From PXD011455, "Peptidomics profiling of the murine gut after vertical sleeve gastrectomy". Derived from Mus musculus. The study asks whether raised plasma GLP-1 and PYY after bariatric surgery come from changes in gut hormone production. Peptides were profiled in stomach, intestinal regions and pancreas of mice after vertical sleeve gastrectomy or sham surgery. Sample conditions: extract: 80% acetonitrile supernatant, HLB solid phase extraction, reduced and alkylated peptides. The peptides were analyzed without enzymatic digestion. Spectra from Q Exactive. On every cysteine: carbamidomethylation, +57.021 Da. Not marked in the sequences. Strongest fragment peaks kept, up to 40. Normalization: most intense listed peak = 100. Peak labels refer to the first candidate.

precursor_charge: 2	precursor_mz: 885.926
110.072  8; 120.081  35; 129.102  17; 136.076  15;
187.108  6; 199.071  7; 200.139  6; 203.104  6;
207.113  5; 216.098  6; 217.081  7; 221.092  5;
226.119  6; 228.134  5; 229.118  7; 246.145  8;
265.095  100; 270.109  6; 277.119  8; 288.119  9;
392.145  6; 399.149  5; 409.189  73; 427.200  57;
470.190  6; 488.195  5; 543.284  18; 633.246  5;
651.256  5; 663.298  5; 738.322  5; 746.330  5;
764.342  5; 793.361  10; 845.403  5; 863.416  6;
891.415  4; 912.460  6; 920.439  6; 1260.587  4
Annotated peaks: 246.145 (y2 +NL) | 738.322 (y6) | 288.119 (b3 +EAS) | 488.195 (b5 +EA) | 651.256 (b6 +Y) | 764.342 (b7 +L) | 863.416 (b8 +V) | 920.439 (b9 +G) | 228.134 (y2-H2O) | 229.118 (y2-NH3) | 891.415 (y8-NH3) | 270.109 (b3-H2O) | 399.149 (b4-H2O) | 470.190 (b5-H2O) | 633.246 (b6-H2O) | 746.330 (b7-H2O) | 845.403 (b8-H2O) | 392.145 (int FED) | 120.081 (imm. F) | 136.076 (imm. Y)
Candidate: EASEAYLVGLFEDTNL (98%)
Mods: none
Molecular formula: C79H119N17O29
Monoisotopic mass: 1769.8360 Da
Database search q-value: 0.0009
Residues whose order the peaks leave open: E1-S3, E4-A5, F11-T14, N15-L16